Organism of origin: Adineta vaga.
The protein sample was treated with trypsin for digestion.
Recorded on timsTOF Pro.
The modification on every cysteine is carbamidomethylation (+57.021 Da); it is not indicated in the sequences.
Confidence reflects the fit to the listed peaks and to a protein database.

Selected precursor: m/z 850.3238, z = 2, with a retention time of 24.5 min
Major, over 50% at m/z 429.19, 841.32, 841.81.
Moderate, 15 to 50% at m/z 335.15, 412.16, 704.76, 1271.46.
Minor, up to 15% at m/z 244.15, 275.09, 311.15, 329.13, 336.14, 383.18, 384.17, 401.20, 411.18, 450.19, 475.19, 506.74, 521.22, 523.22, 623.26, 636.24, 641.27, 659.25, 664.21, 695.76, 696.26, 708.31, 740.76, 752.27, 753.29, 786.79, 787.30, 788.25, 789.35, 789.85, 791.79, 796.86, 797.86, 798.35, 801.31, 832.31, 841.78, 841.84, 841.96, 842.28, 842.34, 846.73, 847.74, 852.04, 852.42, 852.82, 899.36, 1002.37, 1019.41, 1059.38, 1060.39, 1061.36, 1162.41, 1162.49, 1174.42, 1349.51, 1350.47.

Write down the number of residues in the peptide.
Residue count: 13.

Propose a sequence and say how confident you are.
QYHPDCFACADCR
Confidence in the match: confident

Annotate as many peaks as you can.
y2 at 335.15 | a3 at 401.20 | b3-H2O at 411.18 | b3-NH3 at 412.16 | b3 at 429.19 | y7²⁺ at 450.19 | y4 at 521.22 | b5-H2O at 623.26 | y10²⁺ at 636.24 | b5 at 641.27 | y5-NH3 at 664.21 | y11-H2O²⁺ at 695.76 | y11²⁺ at 704.76 | y6 at 752.27 | b6 at 801.31 | precursor-H2O²⁺ at 841.32 | precursor-NH3²⁺ at 841.81 | y7 at 899.36 | b8-NH3 at 1002.37 | b8 at 1019.41 | y8 at 1059.38 | y8+i at 1060.39 | b9-NH3 at 1162.41 | y9 at 1174.42 | y10 at 1271.46

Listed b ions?
b3, b5, b6 and b8.